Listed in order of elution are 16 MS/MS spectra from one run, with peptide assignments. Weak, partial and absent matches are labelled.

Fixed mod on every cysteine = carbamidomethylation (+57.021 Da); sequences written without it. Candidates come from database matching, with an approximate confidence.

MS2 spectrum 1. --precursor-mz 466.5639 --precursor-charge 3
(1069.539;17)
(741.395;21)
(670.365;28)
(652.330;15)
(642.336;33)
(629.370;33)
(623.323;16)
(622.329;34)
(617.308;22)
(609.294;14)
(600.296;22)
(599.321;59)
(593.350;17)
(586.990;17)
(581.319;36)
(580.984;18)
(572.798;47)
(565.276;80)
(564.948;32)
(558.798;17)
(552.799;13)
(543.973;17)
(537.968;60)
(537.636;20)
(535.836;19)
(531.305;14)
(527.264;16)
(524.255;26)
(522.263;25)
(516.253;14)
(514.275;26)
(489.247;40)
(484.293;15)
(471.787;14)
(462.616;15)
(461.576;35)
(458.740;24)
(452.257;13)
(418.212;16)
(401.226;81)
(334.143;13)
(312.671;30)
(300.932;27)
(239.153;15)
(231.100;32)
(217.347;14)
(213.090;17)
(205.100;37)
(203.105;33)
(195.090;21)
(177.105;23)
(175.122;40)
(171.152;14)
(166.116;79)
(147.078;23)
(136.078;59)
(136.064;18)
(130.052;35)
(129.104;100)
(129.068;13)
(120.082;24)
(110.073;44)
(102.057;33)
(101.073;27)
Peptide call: YGRQFEQAENR
Confidence in the match: 90%
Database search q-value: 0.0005
Neutral mass: 1396.670 Da
Matched peaks: Y immonium 136.078; y4 489.247; y1 175.122; E immonium 102.057; Q immonium 101.073; F immonium 120.082; y5 617.308; y3 418.212; b5 652.330; y10-NH3²⁺ 609.294

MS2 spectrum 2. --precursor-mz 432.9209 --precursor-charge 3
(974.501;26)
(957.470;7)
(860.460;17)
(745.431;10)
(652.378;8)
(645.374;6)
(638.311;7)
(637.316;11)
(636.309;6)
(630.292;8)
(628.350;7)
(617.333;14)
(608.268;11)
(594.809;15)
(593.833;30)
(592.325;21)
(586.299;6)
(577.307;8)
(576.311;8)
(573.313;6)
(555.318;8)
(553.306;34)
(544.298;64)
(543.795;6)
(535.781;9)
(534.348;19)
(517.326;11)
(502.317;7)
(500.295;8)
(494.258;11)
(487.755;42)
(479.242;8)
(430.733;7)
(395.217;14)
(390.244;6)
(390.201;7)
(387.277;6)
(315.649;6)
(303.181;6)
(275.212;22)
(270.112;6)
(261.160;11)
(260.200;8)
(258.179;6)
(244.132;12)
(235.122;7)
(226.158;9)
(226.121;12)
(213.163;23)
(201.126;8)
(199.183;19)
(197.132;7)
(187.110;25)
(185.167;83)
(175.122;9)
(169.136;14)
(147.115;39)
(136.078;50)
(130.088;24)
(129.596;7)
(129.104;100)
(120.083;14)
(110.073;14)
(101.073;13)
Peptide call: KLFQQVYDKK
Confidence in the match: 90%
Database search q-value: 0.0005
Neutral mass: 1295.741 Da
Matched peaks: y1-H2O 129.104; Y immonium 136.078; y1 147.115; y4 553.306; y3-NH3²⁺ 187.110; y1-NH3 130.088; y2 275.212; F immonium 120.083; Q immonium 101.073; b4 517.326; y9-NH3²⁺ 576.311; b4-NH3 500.295; y5 652.378; y2-NH3²⁺ 129.596; b5-NH3 628.350; y3 390.244
Likely interfering peptide: IVINDKDQNLK/3 at m/z 433.92, with b2 213.163; y2 260.200; b5 555.318; y5 617.333; y6 745.431; y7 860.460; y8 974.501

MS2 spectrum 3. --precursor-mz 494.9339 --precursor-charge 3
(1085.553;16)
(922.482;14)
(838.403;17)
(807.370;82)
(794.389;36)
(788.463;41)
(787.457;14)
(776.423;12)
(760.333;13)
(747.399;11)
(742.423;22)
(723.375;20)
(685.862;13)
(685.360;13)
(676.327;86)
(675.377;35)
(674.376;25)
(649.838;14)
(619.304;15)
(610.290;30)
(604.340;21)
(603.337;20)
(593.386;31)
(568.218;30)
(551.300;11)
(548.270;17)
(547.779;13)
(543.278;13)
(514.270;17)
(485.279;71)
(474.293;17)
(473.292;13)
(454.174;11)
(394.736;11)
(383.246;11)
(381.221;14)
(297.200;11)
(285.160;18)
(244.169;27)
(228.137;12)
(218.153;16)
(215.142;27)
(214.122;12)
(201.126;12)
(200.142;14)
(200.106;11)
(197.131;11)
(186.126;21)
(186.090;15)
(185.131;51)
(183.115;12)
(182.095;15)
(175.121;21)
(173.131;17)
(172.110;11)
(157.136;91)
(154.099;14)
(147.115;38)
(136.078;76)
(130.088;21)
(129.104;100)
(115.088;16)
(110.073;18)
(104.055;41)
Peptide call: LANVYKNETFQR
Confidence in the match: 99%
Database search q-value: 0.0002
Neutral mass: 1481.780 Da
Matched peaks: a2 157.136; Y immonium 136.078; b2 185.131; y6 794.389; y1 175.121; internal ANV 285.160; y8 1085.553; y10²⁺ 649.838; b4-NH3 381.221; y7 922.482; y8²⁺ 543.278; y11²⁺ isotope 685.862; y11²⁺ 685.360; y4 551.300

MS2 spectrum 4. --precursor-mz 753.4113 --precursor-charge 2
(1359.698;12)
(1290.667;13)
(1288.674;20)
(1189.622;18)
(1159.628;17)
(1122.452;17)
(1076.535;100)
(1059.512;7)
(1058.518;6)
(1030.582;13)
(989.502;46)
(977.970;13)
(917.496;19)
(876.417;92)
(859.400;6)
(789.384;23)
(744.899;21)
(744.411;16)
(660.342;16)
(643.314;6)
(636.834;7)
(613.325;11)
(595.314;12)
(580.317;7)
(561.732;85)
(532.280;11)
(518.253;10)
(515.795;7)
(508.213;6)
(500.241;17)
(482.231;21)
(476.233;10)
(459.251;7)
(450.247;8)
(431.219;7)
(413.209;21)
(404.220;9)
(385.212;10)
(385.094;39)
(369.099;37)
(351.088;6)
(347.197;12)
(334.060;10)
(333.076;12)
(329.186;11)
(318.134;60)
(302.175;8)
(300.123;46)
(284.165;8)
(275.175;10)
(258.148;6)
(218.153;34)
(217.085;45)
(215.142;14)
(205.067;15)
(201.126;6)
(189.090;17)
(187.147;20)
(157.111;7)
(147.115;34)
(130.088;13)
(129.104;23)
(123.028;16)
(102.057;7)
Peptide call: RPIAYSGTAIEEAK
Confidence in the match: 90%
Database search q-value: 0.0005
Neutral mass: 1504.808 Da
Matched peaks: y2 218.153; y1 147.115; y1-H2O 129.104; precursor-NH3²⁺ 744.899; b12 1288.674; b9 917.496; b11 1159.628; precursor-H2O²⁺ 744.411; b10 1030.582; y1-NH3 130.088; y3 347.197; b13 1359.698; y3-H2O 329.186; b9-H2O²⁺ 450.247; b10²⁺ 515.795; b11²⁺ 580.317; b9²⁺ 459.251; E immonium 102.057; y2-NH3 201.126
Likely interfering peptide: SETLSLSEQQEQK/2 at m/z 753.88, with b2 217.085; y2 275.175; b3 318.134; y3 404.220; b4 431.219; b5 518.253; y4 532.280; y5 660.342; y6 789.384; y7 876.417; y8 989.502; y9 1076.535; y10 1189.622; y11 1290.667

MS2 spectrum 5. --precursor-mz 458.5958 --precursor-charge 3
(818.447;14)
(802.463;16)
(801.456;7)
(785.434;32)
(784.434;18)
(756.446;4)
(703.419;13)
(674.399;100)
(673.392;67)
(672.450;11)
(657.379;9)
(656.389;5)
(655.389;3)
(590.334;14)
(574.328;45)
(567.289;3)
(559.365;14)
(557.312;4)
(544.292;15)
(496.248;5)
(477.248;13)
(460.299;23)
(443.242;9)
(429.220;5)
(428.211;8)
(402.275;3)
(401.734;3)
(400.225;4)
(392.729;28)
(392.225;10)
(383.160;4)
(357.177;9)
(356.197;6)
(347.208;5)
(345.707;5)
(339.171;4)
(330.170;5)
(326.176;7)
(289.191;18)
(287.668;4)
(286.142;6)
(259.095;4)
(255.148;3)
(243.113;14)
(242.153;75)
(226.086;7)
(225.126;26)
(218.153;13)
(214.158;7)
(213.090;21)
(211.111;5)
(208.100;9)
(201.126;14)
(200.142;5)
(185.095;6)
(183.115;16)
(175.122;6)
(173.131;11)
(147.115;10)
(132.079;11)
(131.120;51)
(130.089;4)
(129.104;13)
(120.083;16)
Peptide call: FQDKVVLTGNPR
Confidence in the match: 90%
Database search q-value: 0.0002
Neutral mass: 1372.766 Da
Matched peaks: F immonium 120.083; y5 544.292; y6 657.379; y4 443.242; y1 175.122; y7 756.446; y2-NH3 255.148
Likely interfering peptide: NQLVIATR/2 at m/z 457.78, with b2 243.113; y3 347.208; b3 356.197; y5 559.365; y6 672.450

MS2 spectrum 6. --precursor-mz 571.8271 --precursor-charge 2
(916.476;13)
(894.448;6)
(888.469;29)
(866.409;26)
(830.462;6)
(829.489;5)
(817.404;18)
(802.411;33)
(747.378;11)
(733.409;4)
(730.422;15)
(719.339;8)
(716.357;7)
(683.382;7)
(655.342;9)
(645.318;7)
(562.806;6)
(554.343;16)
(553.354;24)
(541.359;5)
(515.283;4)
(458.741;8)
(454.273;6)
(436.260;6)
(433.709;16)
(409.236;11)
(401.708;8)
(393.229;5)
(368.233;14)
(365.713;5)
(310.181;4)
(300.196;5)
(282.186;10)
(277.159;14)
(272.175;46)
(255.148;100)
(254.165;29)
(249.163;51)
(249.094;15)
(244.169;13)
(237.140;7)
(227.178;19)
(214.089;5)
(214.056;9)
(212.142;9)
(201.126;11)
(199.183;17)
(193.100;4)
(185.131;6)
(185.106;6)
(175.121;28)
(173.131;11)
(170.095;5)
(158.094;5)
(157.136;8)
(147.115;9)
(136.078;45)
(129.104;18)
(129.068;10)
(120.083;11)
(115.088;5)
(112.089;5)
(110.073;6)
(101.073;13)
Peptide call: ILVTAHDAFR
Confidence in the match: 99%
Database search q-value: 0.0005
Neutral mass: 1141.640 Da
Matched peaks: y1 175.121; b2 227.178; y7 817.404; a2 199.183; y8 916.476; F immonium 120.083; y8²⁺ 458.741; y5 645.318; y6 716.357; H immonium 110.073; y1-NH3 158.094; y3 393.229; R-NH3 immonium 112.089; y9²⁺ 515.283

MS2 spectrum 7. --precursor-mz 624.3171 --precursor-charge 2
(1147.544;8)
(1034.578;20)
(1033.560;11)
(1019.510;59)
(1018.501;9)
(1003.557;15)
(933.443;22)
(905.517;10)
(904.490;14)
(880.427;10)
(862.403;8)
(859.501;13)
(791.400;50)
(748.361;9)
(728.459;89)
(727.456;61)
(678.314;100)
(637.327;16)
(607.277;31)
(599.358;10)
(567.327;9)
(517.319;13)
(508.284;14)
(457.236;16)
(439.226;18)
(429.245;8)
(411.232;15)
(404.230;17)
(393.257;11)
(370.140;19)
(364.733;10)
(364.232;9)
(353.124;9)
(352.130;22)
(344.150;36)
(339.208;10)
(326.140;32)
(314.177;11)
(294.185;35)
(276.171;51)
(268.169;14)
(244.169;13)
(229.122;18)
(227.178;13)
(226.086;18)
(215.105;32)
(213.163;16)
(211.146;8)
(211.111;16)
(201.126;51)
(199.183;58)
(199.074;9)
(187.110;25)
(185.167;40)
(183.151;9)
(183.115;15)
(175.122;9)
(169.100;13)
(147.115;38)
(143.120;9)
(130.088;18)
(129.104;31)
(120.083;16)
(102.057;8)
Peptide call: EVDLIASEDTR
Confidence in the match: 99%
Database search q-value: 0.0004
Neutral mass: 1246.620 Da
Matched peaks: y6 678.314; y9 1019.510; a2 201.126; y2 276.171; y7 791.400; b3 344.150; b3-H2O 326.140; y5 607.277; b4-H2O 439.226; b2 229.122; b2-H2O 211.111; b4 457.236; y8 904.490; y1 175.122; a1 102.057

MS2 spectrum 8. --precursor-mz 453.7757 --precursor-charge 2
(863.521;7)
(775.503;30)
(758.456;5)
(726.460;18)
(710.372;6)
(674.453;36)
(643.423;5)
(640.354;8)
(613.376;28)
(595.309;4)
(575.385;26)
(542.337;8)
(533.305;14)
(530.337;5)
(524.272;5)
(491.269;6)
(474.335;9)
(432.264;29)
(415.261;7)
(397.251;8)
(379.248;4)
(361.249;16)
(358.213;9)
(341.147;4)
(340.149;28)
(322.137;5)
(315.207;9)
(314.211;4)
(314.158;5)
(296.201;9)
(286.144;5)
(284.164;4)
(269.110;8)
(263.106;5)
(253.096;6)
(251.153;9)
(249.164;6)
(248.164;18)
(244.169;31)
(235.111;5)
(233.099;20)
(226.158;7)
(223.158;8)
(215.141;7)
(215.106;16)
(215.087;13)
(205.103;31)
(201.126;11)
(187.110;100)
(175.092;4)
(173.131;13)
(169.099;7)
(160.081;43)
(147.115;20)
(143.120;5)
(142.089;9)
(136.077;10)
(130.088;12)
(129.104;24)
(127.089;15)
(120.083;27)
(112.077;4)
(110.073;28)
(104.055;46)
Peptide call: MTVTIITK
Confidence in the match: 99%
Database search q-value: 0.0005
Neutral mass: 905.537 Da
Matched peaks: M immonium 104.055; y6 674.453; a2 205.103; y7 775.503; y5 575.385; y1-H2O 129.104; y1 147.115; b2 233.099; y2 248.164; y3 361.249; b2-H2O 215.087; y1-NH3 130.088; y4 474.335; internal VTI-H2O 296.201; internal TVTI 415.261; b3-H2O 314.158; internal VTI 314.211; y7-H2O²⁺ 379.248

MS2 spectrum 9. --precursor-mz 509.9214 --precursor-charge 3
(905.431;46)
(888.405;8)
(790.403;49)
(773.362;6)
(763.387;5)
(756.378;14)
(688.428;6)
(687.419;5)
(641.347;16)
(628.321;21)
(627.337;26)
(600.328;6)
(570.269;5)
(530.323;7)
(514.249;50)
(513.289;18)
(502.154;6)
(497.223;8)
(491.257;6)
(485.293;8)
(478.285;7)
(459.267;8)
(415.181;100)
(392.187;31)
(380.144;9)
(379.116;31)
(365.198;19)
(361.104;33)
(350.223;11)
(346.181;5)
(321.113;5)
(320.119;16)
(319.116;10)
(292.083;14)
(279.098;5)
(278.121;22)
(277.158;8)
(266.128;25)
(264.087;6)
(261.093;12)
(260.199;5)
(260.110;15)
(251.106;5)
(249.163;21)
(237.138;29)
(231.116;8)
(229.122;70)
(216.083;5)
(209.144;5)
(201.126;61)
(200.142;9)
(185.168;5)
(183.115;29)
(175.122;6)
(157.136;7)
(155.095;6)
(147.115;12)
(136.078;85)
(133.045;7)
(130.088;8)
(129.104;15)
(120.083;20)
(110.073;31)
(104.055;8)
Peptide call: QFLDFNGADKNMK
Confidence in the match: 60%
Close rivals: anything else - 40%
Neutral mass: 1526.742 Da
Matched peaks: F immonium 120.083; y1 147.115; y1-NH3 130.088; M immonium 104.055; y10²⁺ 570.269; y7 763.387

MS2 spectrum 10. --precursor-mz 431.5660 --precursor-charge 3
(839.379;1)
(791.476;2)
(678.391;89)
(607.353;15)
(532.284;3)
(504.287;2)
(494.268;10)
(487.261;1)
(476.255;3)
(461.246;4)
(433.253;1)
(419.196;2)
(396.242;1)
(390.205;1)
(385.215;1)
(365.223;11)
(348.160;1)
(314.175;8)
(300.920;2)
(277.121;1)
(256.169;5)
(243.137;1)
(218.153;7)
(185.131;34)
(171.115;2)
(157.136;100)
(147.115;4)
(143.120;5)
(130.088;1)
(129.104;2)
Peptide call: GLLGLYDNYHK
Confidence in the match: 90%
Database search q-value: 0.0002
Neutral mass: 1291.676 Da
Matched peaks: a2 143.120; y1 147.115; y1-H2O 129.104; b2 171.115; y6 839.379; y1-NH3 130.088

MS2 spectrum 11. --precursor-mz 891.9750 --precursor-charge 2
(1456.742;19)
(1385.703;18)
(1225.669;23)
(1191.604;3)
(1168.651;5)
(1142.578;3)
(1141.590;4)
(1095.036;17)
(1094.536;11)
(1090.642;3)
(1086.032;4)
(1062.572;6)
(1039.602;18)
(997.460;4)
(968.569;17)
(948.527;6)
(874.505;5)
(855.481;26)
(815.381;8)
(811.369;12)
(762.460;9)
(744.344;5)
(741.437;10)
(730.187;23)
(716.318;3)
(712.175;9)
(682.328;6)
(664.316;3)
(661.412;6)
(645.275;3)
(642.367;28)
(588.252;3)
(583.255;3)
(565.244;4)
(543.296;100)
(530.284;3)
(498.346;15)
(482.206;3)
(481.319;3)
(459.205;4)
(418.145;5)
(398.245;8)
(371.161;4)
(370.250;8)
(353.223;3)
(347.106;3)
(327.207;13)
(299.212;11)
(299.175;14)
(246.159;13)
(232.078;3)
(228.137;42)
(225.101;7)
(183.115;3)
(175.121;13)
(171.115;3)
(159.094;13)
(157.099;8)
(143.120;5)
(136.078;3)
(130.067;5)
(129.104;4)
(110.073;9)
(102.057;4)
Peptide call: GIAVACGDALNVVPAEAR
Confidence in the match: 99%
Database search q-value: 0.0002
Neutral mass: 1781.935 Da
Matched peaks: y5 543.296; y6 642.367; y8 855.481; y10 1039.602; y9 968.569; internal ALN 299.175; y1 175.121; internal LNV 327.207; y2 246.159; y7 741.437; internal ALNV 398.245; b9 815.381; b8 744.344; a2 143.120; b12 1141.590; E immonium 102.057; b2 171.115

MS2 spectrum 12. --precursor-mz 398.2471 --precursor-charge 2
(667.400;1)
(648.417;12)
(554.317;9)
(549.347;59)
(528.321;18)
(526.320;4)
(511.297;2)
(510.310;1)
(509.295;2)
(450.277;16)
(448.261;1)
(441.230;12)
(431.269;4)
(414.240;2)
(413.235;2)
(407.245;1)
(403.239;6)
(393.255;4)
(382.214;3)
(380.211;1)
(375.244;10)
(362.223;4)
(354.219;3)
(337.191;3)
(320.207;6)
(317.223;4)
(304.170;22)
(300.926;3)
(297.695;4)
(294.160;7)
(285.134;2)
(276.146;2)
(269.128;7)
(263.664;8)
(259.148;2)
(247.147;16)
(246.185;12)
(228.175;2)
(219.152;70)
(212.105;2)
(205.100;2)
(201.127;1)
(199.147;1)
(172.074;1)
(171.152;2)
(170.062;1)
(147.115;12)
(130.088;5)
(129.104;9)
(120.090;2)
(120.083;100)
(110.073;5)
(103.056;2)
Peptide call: FVVGFVK
Confidence in the match: 99%
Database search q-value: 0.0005
Neutral mass: 794.480 Da
Matched peaks: F immonium 120.083; a2 219.152; y5 549.347; internal VGF 304.170; y4 450.277; b2 247.147; y1 147.115; y2 246.185; y6 648.417; y3-H2O 375.244; y1-H2O 129.104; b4 403.239; y1-NH3 130.088; y3 393.255; internal GF 205.100; y2-H2O 228.175; internal VV-CO 171.152; internal VV 199.147
Likely interfering peptide: GVHFILPNGIK/3 at m/z 398.91, with b3 294.160; y3 317.223; y4 431.269; b4 441.230; y5 528.321; b5 554.317; b6 667.400

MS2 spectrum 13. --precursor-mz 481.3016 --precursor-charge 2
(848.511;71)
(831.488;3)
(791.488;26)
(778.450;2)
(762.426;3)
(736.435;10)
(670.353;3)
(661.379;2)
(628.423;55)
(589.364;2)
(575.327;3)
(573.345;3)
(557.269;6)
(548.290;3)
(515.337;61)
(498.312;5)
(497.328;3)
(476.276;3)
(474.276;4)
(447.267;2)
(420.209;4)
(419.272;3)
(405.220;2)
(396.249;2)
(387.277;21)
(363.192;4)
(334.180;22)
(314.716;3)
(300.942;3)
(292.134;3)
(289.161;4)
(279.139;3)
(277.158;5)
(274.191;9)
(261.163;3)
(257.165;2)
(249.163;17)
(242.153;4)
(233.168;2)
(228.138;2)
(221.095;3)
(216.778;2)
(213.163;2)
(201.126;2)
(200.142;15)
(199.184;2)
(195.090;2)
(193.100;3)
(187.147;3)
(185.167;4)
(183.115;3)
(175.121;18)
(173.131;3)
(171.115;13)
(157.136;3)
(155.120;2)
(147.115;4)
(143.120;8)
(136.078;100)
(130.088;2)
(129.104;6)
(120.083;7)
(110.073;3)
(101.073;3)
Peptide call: LGYLQIVR
Confidence in the match: 99%
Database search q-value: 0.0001
Neutral mass: 960.589 Da
Matched peaks: Y immonium 136.078; y7 848.511; y4 515.337; y5 628.423; y6 791.488; b3 334.180; y3 387.277; y1 175.121; internal YL-CO 249.163; b2 171.115; y2 274.191; a2 143.120; y4-NH3 498.312; internal YL 277.158; internal LQ 242.153; internal IV-CO 185.167; y4-H2O 497.328; a4 419.272; internal GY-CO 193.100; Q immonium 101.073; y5²⁺ 314.716; b5 575.327; y7-NH3 831.488; internal GY 221.095; y2-NH3 257.165; internal YLQ 405.220; y6²⁺ 396.249; internal IV 213.163; b4 447.267
Likely interfering peptide: NIFIISEK/2 at m/z 482.29, with y1 147.115; b2 228.138; y3 363.192; y4 476.276; y5 589.364; y6 736.435

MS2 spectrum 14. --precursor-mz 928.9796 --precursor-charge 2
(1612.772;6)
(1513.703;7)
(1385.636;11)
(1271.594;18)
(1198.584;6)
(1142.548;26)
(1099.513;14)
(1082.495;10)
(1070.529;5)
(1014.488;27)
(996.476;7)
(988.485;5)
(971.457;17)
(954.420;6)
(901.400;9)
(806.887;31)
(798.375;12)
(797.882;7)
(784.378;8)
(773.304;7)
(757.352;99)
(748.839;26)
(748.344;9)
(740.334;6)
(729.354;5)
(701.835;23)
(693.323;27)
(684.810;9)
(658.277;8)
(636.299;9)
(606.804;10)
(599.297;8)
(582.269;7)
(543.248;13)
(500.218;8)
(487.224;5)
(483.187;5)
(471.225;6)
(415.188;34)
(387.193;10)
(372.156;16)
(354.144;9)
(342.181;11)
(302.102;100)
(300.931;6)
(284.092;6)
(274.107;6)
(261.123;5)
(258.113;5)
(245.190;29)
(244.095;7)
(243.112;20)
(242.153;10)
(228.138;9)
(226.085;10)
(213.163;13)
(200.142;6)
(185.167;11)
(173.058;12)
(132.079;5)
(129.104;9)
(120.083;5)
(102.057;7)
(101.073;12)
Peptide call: DGEIQDDKIQENQVIL
Confidence in the match: 99%
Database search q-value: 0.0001
Neutral mass: 1855.945 Da
Matched peaks: b3 302.102; b13²⁺ 757.352; b4 415.188; b14²⁺ 806.887; y2 245.190; b9 1014.488; b12²⁺ 693.323; b13-NH3²⁺ 748.839; b10 1142.548; internal NQ 243.112; b11 1271.594; internal QEN 372.156; internal VI 213.163; b5 543.248; Q immonium 101.073; b14-NH3²⁺ 798.375; b2 173.058; internal VI-CO 185.167; b12 1385.636; internal NQV 342.181; internal IQ 242.153; a4 387.193; b13-H2O²⁺ 748.344; b11²⁺ 636.299; b8 901.400; internal QEN-H2O 354.144; internal QV 228.138; b12-NH3²⁺ 684.810; b6 658.277; internal QENQ 500.218; b14-H2O²⁺ 797.882; b7 773.304; b9-H2O 996.476; b13 1513.703; E immonium 102.057; internal QD 244.095; b14 1612.772; a3 274.107; internal ENQV 471.225; internal QV-CO 200.142; b3-H2O 284.092; internal QE 258.113; internal QDDK 487.224

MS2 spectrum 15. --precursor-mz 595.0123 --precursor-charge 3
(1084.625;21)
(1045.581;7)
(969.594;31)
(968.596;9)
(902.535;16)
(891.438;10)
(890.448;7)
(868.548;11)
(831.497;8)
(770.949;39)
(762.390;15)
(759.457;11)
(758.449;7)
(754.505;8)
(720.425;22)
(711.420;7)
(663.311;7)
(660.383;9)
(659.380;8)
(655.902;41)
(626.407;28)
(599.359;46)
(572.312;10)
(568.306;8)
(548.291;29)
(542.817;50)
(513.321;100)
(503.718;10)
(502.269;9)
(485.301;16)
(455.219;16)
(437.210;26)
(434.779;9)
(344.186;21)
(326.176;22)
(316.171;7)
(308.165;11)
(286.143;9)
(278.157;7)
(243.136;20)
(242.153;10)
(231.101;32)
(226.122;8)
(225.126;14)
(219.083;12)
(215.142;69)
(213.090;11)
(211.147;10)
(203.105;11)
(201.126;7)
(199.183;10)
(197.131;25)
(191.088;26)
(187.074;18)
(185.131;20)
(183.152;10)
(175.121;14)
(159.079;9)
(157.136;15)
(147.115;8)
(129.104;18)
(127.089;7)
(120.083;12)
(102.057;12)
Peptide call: ELTELISENKLPQLR
Confidence in the match: 99%
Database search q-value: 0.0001
Neutral mass: 1782.015 Da
Matched peaks: y4 513.321; a2 215.142; y9²⁺ 542.817; y10²⁺ 599.359; y11²⁺ 655.902; y13²⁺ 770.949; internal TE 231.101; y5 626.407; b3-H2O 326.176; y12²⁺ 720.425; y9 1084.625; b3 344.186; b2 243.136; b4-H2O 455.219; b2-H2O 225.126; y1 175.121; a1 102.057; internal TE-H2O 213.090; internal TE-CO 203.105; y7 868.548; internal LP-CO 183.152; internal LP 211.147; internal QL 242.153; y7²⁺ 434.779; y6 754.505; b5-H2O 568.306; internal PQ 226.122; y12-H2O²⁺ 711.420; internal IS 201.126

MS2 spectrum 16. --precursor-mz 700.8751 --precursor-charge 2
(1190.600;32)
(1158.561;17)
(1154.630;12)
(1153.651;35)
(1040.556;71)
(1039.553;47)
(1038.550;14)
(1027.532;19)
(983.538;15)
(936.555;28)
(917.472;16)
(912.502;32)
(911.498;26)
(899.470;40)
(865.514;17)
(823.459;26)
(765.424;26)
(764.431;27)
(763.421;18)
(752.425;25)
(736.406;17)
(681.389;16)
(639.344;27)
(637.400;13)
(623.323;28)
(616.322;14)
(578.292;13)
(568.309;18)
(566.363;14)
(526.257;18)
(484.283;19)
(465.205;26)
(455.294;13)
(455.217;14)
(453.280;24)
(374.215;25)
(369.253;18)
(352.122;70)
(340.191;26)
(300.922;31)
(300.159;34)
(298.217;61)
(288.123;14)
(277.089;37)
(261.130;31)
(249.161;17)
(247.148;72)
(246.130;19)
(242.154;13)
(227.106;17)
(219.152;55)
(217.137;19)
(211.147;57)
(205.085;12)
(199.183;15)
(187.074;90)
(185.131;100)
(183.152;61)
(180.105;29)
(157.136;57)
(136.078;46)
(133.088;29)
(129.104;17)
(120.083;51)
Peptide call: ALLADPELLLM(ox)EG
Confidence in the match: 90%
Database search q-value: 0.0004
Neutral mass: 1399.736 Da
Matched peaks: b2 185.131; y2-H2O 187.074; y3 352.122; b3 298.217; a2 157.136; y8-H2O 899.470; internal LAD 300.159; b9 936.555; internal PEL 340.191; y4 465.205; b8 823.459; internal LLM(ox) 374.215; internal PELL 453.280; b5 484.283; b4 369.253; y8 917.472; internal DPEL 455.217; y3-CH4SO 288.123; internal PELLL 566.363; y5 578.292; y2 205.085

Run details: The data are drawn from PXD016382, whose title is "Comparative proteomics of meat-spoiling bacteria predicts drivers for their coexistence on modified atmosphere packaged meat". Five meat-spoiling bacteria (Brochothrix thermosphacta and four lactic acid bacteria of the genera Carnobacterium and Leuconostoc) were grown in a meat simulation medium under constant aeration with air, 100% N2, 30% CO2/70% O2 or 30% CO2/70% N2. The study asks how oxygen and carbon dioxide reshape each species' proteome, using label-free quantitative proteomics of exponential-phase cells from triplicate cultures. Conditions of this sample: material: bacterial cells; medium: meat simulation medium; time: exponential growth phase. Digestion was done with trypsin. Acquisition: HCD on Q Exactive HF-X.